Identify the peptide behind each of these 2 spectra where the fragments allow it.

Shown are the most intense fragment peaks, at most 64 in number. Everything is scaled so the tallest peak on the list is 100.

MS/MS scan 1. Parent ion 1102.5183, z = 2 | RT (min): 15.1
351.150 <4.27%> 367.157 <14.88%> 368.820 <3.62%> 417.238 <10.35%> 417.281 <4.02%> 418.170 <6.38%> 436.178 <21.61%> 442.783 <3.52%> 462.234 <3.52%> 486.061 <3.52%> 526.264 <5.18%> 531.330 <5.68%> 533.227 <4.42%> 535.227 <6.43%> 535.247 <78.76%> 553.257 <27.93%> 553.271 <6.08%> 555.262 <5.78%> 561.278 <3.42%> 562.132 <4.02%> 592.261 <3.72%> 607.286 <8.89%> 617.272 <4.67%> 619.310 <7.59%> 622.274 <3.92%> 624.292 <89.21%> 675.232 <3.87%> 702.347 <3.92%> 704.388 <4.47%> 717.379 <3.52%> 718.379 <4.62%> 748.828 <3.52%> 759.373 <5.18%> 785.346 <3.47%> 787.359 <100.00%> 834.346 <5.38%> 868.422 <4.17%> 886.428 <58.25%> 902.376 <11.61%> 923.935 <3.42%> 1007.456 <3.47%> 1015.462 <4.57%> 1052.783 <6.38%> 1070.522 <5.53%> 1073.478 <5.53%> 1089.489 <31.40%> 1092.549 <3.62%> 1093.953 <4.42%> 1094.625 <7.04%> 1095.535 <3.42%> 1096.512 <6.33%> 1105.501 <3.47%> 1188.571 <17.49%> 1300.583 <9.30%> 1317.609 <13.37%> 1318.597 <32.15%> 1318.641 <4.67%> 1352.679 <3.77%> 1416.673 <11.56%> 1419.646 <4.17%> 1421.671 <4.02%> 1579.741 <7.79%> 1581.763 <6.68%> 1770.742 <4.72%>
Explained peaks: 417.238 (y4), 1318.641 (y12), 367.157 (b4), 553.257 (b6 +SV), 624.292 (b7 +A), 787.359 (b8 +Y), 886.428 (b9 +V), 1015.462 (b10 +E), 1073.478 (y10-NH3), 436.178 (b5-H2O), 535.247 (b6-H2O), 868.422 (b9-H2O), 1096.512 (b11-H2O)
Best hit: (pyro)-QGPTSVAYVEVNNNSMLNVGK
Estimated confidence: 0.90

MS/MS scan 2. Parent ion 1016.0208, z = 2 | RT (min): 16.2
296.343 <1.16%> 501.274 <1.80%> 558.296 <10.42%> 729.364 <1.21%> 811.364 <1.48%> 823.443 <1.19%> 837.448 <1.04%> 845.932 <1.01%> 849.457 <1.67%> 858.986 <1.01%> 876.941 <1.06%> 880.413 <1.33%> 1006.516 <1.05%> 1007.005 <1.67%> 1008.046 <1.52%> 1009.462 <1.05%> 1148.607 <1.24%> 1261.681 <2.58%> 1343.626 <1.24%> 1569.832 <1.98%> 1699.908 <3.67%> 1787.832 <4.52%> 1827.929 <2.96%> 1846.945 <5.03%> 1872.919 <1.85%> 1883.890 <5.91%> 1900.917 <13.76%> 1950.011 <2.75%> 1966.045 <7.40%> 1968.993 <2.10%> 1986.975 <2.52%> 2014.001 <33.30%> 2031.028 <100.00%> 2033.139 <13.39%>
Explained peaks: 501.274 (y5), 558.296 (y6 +G), 1148.607 (y11), 1261.681 (y12 +I), 849.457 (y16-NH3++), 876.941 (b17-NH3++)
Best hit: ANMPDKIISLYNIGPAASR
Estimated confidence: 0.60

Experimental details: Protein cleavage by trypsin. Acquisition: CID on timsTOF Pro.